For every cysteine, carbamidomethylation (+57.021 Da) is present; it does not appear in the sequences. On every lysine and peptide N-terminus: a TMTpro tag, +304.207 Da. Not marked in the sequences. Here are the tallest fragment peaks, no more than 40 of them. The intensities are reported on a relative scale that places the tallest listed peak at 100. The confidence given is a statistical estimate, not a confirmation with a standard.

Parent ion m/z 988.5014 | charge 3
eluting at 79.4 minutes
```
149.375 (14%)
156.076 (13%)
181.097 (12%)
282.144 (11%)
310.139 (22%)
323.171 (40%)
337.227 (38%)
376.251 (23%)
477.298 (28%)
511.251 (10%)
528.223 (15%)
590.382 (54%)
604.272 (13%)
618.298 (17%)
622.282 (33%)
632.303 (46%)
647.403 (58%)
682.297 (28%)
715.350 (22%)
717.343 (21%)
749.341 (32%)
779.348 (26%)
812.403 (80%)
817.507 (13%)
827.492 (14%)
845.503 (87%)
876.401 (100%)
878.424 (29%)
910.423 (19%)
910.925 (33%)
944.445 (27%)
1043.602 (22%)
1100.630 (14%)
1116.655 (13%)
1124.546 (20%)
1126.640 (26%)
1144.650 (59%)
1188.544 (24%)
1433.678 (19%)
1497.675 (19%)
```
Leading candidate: ATLGPTPTTPPQPPDPSQPPPGPM[Oxidation]QH
P(correct): 0.99
Modified residues: oxidation on M24
Chemical formula: C125[13C]7H204N32[15N]2O41S
Intensity explained: 88%
Source protein: E3 ubiquitin-protein ligase PPP1R11 (PPP1R11, O60927)
Protein positions: 101-126
Taxon: Homo sapiens
Precursor neutral mass: 2962.482 Da
Order taken from the database: P5-T6, P7-T8, P10-Q12, P13-D15, P16-Q18, P21-G22, P23-Q25
Peaks accounted for: 156.076 y1 | 528.223 y4 | 682.297 y6 | 779.348 y7 | 876.401 y8 | 1188.544 y11 | 1497.675 y14 | 749.341 y14 2+ | 910.423 y17 2+ | 376.251 b1 | 477.298 b2 | 590.382 b3 | 647.403 b4 | 845.503 b6 | 1043.602 b8 | 1144.650 b9 | 618.298 y6-CH4SO | 715.350 y7-CH4SO | 812.403 y8-CH4SO | 1124.546 y11-CH4SO | 1433.678 y14-CH4SO | 717.343 y14-CH4SO 2+ | 878.424 y17-CH4SO 2+ | 827.492 b6-H2O | 1126.640 b9-H2O | 817.507 a6 | 1116.655 a9 | 310.139 internal PPD | 323.171 internal PPQ | 622.282 internal PPDPSQ | 632.303 internal PPQPPD | 910.925 y17 2+ M+1

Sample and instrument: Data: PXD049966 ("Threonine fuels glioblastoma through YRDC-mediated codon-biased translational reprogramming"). The sample analysed here came from Homo sapiens. Sample conditions: strain: GSC456; material: glioblastoma stem cells; health: glioblastoma; fraction: 04. The peptides result from digestion with trypsin. Fragment spectra were generated by HCD and measured on Orbitrap Fusion Lumos.